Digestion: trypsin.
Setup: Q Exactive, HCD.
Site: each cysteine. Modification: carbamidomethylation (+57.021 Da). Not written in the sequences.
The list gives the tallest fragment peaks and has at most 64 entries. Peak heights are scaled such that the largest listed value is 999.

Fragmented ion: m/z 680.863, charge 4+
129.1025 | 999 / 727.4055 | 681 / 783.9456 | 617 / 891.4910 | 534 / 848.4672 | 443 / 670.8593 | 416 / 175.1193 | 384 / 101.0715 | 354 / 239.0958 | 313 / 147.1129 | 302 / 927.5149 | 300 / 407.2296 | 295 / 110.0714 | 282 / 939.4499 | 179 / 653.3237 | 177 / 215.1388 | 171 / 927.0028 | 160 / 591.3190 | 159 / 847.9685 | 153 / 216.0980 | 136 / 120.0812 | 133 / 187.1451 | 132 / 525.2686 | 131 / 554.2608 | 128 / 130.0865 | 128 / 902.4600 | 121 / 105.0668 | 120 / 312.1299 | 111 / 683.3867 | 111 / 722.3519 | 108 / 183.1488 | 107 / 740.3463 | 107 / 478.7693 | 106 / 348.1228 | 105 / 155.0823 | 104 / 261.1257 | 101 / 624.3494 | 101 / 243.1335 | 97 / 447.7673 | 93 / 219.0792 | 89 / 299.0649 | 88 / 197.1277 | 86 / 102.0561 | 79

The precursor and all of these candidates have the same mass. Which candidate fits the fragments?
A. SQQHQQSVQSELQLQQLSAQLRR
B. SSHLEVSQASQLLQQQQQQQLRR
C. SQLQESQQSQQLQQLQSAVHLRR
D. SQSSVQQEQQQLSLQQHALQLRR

B fits best. b and y ions matched in the spectrum: 4 for A, 13 for B, 3 for C and 2 for D.

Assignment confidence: very high, 99%
Peak annotations:
y1	175.12
y7²⁺	478.77
y10²⁺	670.86
y11²⁺	727.41
y12²⁺	783.95
y13²⁺	847.97
y14²⁺	891.49
y15²⁺	927.00
b3	312.13
b5	554.26
b6	653.32
b7	740.35
b9	939.45
y5-NH3	683.39
b7-H2O	722.35
internal LE-CO	215.14
internal SQ	216.10
internal LE	243.13
immonium Q	101.07
immonium E	102.06
immonium H	110.07